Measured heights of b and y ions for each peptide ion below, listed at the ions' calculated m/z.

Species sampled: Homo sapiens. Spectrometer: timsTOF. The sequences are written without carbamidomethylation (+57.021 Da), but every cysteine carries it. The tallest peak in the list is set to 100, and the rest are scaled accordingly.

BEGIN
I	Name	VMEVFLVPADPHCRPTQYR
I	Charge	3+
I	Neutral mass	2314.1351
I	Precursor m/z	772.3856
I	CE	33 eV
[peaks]
    231.116:20% (b_2)
    360.159:53% (b_3)
    459.227:48% (b_4)
    606.296:32% (b_5)
    607.796:82% (y_9^2+)
    664.341:10% (y_5)
    665.310:14% (y_10^2+)
    719.380:52% (b_6)
    749.354:100% (y_12^2+)
    798.889:64% (y_13^2+)
    818.448:17% (b_7)
    820.442:27% (y_6)
    855.431:46% (y_14^2+)
    928.965:72% (y_15^2+)
    978.499:24% (y_16^2+)
    1043.020:39% (y_17^2+)
    1108.541:20% (y_18^2+)
END

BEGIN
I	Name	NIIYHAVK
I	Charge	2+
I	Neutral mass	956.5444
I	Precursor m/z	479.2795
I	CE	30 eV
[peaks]
    228.134:17% (b_2)
    317.218:16% (y_3)
    341.218:19% (b_3)
    454.277:67% (y_4)
    504.282:25% (b_4)
    617.341:40% (y_5)
    641.341:14% (b_5)
    712.378:21% (b_6)
    730.425:100% (y_6)
    811.446:12% (b_7)
    843.509:10% (y_7)
END

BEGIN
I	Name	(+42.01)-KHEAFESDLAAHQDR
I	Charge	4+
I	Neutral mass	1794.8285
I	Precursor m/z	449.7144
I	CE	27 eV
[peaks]
    278.135:98% (y_4^2+)
    313.654:75% (y_5^2+)
    349.172:40% (y_6^2+)
    405.714:44% (y_7^2+)
    418.204:70% (y_3)
    437.214:65% (b_3)
    463.228:49% (y_8^2+)
    493.714:52% (b_8^2+)
    506.744:84% (y_9^2+)
    508.251:34% (b_4)
    555.263:88% (y_4)
    571.265:62% (y_10^2+)
    626.300:35% (y_5)
    644.799:48% (y_11^2+)
    655.320:24% (b_5)
    680.318:27% (y_12^2+)
    697.338:100% (y_6)
    784.362:17% (b_6)
    810.422:35% (y_7)
    925.449:16% (y_8)
    1012.481:53% (y_9)
END

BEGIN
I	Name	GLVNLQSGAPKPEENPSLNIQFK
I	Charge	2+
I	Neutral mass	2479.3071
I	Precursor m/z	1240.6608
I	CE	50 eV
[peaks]
    497.308:90% (b_5)
    840.457:45% (b_9)
    1162.658:51% (b_12)
    1189.621:67% (y_10)
    1415.717:100% (y_12)
END

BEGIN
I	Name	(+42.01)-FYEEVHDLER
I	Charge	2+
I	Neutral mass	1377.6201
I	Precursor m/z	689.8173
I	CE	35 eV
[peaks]
    353.150:74% (b_2)
    417.246:90% (y_3)
    482.192:93% (b_3)
    532.273:63% (y_4)
    611.235:63% (b_4)
    669.331:45% (y_5)
    710.303:61% (b_5)
    768.400:100% (y_6)
    847.362:73% (b_6)
    897.442:41% (y_7)
    962.389:36% (b_7)
    1026.485:72% (y_8)
    1189.548:50% (y_9)
    1204.516:54% (b_9)
END